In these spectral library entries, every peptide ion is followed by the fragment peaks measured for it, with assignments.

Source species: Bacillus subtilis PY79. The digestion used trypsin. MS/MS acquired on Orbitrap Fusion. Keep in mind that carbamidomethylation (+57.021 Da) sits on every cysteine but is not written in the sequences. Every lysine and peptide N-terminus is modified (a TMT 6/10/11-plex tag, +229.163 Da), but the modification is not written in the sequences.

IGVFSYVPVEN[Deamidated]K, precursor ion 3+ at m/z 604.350
peak 110.072 / 93
peak 120.081 / 225 F immonium
peak 132.081 / 78
peak 136.076 / 356 Y immonium
peak 159.092 / 534
peak 169.134 / 294 int VP-CO
peak 176.160 / 44
peak 187.087 / 127
peak 197.129 / 116 int VP
peak 207.125 / 48
peak 216.114 / 38
peak 217.098 / 42
peak 230.171 / 367 tag ion
peak 235.120 / 52
peak 244.109 / 40
peak 248.182 / 94
peak 259.267 / 819
peak 315.261 / 59 a1
peak 326.172 / 37 int PVE
peak 343.256 / 110 b1
peak 359.214 / 35
peak 376.277 / 804 y1
peak 400.277 / 142 b2
peak 433.299 / 36
peak 447.315 / 33
peak 463.231 / 41
peak 471.351 / 85 a3
peak 473.258 / 168
peak 489.362 / 54
peak 491.305 / 331 y2
peak 499.346 / 333 b3
peak 505.320 / 63
peak 513.362 / 38
peak 558.347 / 174
peak 586.342 / 568
peak 602.335 / 44 y3-H2O
peak 602.374 / 55
peak 618.420 / 53 a4
peak 620.348 / 602 y3
peak 646.415 / 324 b4
peak 649.296 / 94
peak 683.395 / 104
peak 689.406 / 66
peak 705.453 / 108 a5
peak 715.437 / 515 b5-H2O
peak 719.416 / 193 y4
peak 733.447 / 770 b5
peak 792.460 / 256
peak 816.469 / 607 y5
peak 820.455 / 678
peak 850.506 / 87
peak 868.516 / 377 a6
peak 878.501 / 216 b6-H2O
peak 896.511 / 483 b6
peak 905.542 / 46
peak 933.535 / 100
peak 967.584 / 65 a7
peak 995.579 / 138 b7
peak 1048.569 / 439
peak 1119.604 / 114
peak 1216.620 / 46
peak 1234.632 / 999
peak 1305.704 / 66
peak 1333.700 / 47
Probability correct: 99%